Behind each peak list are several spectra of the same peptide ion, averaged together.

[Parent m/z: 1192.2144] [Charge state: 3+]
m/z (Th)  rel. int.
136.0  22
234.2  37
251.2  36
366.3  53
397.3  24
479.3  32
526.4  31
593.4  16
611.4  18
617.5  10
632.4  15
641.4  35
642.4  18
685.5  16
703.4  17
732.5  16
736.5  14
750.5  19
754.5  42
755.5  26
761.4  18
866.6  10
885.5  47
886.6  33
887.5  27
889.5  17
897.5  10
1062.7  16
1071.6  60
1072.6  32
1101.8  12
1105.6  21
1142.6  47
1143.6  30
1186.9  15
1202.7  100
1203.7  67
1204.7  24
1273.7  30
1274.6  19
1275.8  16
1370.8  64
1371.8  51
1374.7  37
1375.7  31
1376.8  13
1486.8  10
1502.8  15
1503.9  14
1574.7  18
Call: IHDLIGTHTDVPAPDM(+15.99)GTNAQTMAWMLDEYSK (prob. 98%)
PTMs: oxidation on M16
Monoisotopic mass: 3573.6214 Da
Matched intensity: 75%
Bond coverage: 17 of 31
Residues whose order the peaks leave open: I1-H2, I5-T7, H8-V11, P12-A13, P14-A20, S31-K32
Fragment annotation: 234.2: y2 | 251.2: b2 | 366.3: b3 | 397.3: y3 | 479.3: b4 | 526.4: y4 | 641.4: y5 | 642.4: y5 iso1 | 732.5: b7-H2O | 750.5: b7 | 754.5: y6 | 755.5: y6 iso1 | 885.5: y7 | 886.6: y7 iso1 | 897.5: b25^3 | 1071.6: y8 | 1072.6: y8 iso1 | 1142.6: y9 | 1143.6: y9 iso1 | 1202.7: b11 | 1203.7: b11 iso1 | 1273.7: y10 | 1274.6: y10 iso1 | 1370.8: b13 | 1371.8: b13 iso1 | 1374.7: y11 | 1375.7: y11 iso1 | 1502.8: y12 | 1503.9: y12 iso1

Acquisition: The sample originates from Zea mays. For these spectra the fragmentation method was HCD. The fragment scans are low resolution (about ±0.5 m/z).